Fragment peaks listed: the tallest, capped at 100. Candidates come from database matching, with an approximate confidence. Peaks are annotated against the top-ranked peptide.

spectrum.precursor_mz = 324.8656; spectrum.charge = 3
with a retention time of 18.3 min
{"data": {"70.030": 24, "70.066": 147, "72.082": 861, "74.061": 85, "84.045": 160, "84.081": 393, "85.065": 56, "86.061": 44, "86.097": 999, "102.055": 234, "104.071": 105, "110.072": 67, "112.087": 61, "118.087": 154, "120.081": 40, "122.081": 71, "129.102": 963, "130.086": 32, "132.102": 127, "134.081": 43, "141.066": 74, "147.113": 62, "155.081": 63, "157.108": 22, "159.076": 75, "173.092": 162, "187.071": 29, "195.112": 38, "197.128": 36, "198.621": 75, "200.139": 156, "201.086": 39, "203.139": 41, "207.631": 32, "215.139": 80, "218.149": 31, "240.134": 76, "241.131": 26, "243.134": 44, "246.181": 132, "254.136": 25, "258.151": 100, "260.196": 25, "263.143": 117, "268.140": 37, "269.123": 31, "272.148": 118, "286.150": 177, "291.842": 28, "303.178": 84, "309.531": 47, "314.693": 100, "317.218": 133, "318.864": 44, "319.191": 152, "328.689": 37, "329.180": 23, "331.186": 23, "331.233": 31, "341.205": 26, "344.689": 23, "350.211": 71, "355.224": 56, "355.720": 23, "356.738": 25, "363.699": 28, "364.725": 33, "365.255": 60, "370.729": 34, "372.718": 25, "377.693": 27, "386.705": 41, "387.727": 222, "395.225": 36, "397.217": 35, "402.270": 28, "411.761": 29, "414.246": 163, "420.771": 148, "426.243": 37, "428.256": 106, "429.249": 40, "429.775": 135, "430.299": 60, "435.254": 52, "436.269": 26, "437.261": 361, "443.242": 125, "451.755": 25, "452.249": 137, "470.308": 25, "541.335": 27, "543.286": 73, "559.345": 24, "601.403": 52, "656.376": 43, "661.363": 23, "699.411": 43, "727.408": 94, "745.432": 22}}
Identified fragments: 72.082 is Imm-V, 84.045 is Imm-E-H2O, 84.081 is Imm-K-NH3, 86.097 is Imm-L/I, 102.055 is Imm-E, 112.087 is Imm-R-NH3, 118.087 is y1, 198.621 is b3-H2O²⁺, 246.181 is y2, 263.143 is b4-H2O²⁺, 268.140 is b2-H2O, 269.123 is b2-NH3, 272.148 is b4²⁺, 286.150 is b2, 317.218 is y3, 318.864 is parent-H2O³⁺, 319.191 is parent-NH3³⁺, 328.689 is b5²⁺, 397.217 is b3-NH3, 414.246 is b3, 428.256 is b7²⁺, 430.299 is y4, 541.335 is y5-H2O, 543.286 is b4, 559.345 is y5, 656.376 is b5, 699.411 is a6, 727.408 is b6
Rank 1: REKELAKV (0.99)
Formula: C42H77N13O13 | Calculated mass: 971.5764 Da | Backbone bonds with an ion: 6 of 7

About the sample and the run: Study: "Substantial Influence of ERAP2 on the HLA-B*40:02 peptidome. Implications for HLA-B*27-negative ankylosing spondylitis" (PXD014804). Species: Homo sapiens. Sample conditions: strain: HMy2.C1R transfected with HLA-B*40:02; material: B lymphoblastoid cells; extract: HLA class I-bound peptides (W6/32 immunoaffinity, acid elution). Protease treatment was omitted before the peptides were measured. These are HCD spectra acquired on Q Exactive.